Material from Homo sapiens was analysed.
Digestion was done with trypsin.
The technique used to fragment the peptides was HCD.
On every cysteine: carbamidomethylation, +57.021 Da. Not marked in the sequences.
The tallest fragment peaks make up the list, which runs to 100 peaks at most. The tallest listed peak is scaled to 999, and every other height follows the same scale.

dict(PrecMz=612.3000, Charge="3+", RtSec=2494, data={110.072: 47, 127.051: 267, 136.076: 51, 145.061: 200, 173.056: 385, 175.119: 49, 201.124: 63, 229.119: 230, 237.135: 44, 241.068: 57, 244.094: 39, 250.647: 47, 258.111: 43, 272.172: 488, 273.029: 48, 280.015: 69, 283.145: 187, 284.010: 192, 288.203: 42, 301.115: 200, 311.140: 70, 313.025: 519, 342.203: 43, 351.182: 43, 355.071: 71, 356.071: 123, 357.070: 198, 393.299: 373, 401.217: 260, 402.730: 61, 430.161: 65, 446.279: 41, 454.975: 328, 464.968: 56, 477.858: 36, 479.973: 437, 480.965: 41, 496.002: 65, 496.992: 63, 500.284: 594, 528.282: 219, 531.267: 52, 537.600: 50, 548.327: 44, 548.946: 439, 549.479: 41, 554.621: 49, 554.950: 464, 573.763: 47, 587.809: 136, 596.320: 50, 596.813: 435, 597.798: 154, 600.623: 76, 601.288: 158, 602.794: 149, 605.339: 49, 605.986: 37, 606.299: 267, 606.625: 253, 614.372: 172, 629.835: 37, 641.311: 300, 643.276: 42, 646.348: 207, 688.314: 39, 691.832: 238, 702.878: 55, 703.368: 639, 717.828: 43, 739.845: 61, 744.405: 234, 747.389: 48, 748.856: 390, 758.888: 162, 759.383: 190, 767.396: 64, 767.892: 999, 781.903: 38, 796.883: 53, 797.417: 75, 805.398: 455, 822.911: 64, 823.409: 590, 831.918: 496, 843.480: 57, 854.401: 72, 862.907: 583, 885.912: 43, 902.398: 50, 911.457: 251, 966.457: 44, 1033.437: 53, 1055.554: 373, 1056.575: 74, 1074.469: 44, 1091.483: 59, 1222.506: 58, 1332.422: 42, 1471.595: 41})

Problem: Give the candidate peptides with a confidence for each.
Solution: GDQENVHPDVMLVQ(deam)PR
Chance of being right: 99%

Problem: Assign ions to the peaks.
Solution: 110.072 immonium H; 145.061 a2; 173.056 b2; 175.119 y1; 201.124 internal VQ(deam)-CO; 229.119 internal VQ(deam); 237.135 internal VH; 244.094 internal DQ; 250.647 y4++; 258.111 internal QE; 272.172 y2; 301.115 b3; 342.203 internal LVQ(deam); 351.182 internal NVH; 401.217 y3; 430.161 b4; 500.284 y4; 528.282 y9++; 554.950 y14+++; 587.809 y10-H2O++; 596.813 y10++; 606.299 p-H2O+++; 606.625 p-NH3+++; 643.276 b6; 646.348 y11++; 703.368 y12++; 744.405 y6; 758.888 y13-H2O++; 759.383 y13-NH3++; 767.892 y13++; 822.911 y14-H2O++; 823.409 y14-NH3++; 831.918 y14++; 843.480 y7; 1055.554 y9; 1091.483 b10; 1222.506 b11